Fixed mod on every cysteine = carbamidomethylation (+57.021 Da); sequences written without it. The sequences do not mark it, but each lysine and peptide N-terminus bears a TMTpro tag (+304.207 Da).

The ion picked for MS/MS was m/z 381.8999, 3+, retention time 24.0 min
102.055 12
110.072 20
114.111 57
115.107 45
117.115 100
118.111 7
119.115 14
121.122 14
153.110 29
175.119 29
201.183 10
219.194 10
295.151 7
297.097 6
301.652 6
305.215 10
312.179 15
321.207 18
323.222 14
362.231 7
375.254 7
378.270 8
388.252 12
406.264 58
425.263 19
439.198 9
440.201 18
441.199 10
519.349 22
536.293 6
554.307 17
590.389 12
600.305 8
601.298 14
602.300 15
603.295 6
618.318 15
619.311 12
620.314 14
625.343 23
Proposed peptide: TIAELHR
Posterior probability: 99%
Molecular formula: C44[13C]7H87N13[15N]2O14
Calculated mass: 1142.6732 Da
Error: +4.0 ppm
Cleavages seen: 6 of 6
Annotated peaks: 175.119 -> y1 +R | 312.179 -> y2 +H | 425.263 -> y3 +L | 554.307 -> y4 +E | 625.343 -> y5 +A | 406.264 -> b1 +T | 519.349 -> b2 +I | 590.389 -> b3 +A | 295.151 -> y2-NH3 | 536.293 -> y4-H2O | 378.270 -> a1 | 102.055 -> imm E | 110.072 -> imm H | 305.215 -> whole tag

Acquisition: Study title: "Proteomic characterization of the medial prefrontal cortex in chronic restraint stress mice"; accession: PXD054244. The sample was taken from Mus musculus. The sample: material: medial prefrontal cortex. Digestion protease: trypsin. MS used: Orbitrap Fusion Lumos.